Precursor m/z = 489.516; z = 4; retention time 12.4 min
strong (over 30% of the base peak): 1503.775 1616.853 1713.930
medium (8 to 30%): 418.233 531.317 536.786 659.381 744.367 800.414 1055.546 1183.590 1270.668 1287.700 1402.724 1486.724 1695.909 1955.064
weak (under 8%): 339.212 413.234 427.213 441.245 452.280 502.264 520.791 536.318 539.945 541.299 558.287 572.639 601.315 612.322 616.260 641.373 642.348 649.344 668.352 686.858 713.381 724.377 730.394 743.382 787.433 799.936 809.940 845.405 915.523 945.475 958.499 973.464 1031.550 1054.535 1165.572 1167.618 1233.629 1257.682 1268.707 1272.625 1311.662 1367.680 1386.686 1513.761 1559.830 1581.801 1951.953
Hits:
- (+42.01)-AKPLTDSERQKQISVRG (firm, 99%)
Elemental formula: C82H143N27O28
Calculated mass: 1954.0596 Da
Share of listed intensity explained: 66%
Cleavages seen: 10 of 16
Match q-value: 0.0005
Source protein: Glycogen phosphorylase, brain form (Pygb, P53534)
Protein positions: 2-18
Species: Rattus norvegicus
Measured neutral mass: 1954.035 Da
What each peak is:
418.233  y4
427.213  int(PLTD)
452.280  b4
531.317  y5
536.318  y9++
641.373  y6-H2O
642.348  y6-NH3
659.381  y6
668.352  b6
743.382  y13-H2O++
799.936  y14-H2O++
800.414  y14-NH3++
915.523  y8
1270.668  y11-NH3
1287.700  y11
1402.724  y12
1486.724  y13-NH3
1503.775  y13
1616.853  y14
1695.909  y15-H2O
1713.930  y15
1955.064  precursor

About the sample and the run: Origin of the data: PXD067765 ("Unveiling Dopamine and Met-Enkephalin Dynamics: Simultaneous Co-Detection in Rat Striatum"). Sampled organism(s): Rattus norvegicus. The sample: material: striatal slice releasate; extract: C18 microbead capture. Enzyme field: none; sample not digested. Spectrometer: timsTOF Pro 2.